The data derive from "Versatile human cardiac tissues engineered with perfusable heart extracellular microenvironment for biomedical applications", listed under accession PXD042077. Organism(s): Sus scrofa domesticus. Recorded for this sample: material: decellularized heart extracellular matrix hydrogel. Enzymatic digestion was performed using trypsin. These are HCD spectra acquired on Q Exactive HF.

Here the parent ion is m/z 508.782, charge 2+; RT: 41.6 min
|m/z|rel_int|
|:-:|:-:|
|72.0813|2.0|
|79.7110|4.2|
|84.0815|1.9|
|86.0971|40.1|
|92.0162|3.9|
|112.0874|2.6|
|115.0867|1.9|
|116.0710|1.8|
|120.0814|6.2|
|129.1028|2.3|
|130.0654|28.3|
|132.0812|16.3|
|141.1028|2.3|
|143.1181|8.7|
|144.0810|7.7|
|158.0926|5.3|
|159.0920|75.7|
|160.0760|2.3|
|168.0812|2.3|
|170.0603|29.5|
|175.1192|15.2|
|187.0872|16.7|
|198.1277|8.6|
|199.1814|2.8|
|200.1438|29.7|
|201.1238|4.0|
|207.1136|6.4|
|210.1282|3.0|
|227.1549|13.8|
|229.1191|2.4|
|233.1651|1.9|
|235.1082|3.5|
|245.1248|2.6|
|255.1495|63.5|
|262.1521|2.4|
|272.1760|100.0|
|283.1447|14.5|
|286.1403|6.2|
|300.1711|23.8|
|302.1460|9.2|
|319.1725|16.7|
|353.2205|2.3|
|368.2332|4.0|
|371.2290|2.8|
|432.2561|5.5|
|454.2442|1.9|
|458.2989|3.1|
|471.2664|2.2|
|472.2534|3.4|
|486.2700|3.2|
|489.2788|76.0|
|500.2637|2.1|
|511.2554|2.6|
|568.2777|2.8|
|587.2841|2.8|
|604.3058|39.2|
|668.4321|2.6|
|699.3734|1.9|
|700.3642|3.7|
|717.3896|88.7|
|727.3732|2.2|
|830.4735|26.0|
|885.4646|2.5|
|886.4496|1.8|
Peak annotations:
175.1192 y1 +R
262.1521 y2 +S
319.1725 y3 +G
432.2561 y4 +I
489.2788 y5 +G
604.3058 y6 +D
717.3896 y7 +L
830.4735 y8 +L
300.1711 b2 +WL
158.0926 y1-NH3
245.1248 y2-NH3
302.1460 y3-NH3
471.2664 y5-H2O
472.2534 y5-NH3
587.2841 y6-NH3
699.3734 y7-H2O
700.3642 y7-NH3
272.1760 a2
500.2637 precursor-NH3^2
201.1238 int. LD-CO
229.1191 int. LD
286.1403 int. LDG
86.0971 imm L/I
112.0874 imm R-NH3
159.0920 imm W
Peptide matches:
* WLLDGIGSR, 99%
Modified residues: none
Calculated monoisotopic mass: 1015.5451 Da
Matched intensity: 64%
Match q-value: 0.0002
Observed mass: 1015.549 Da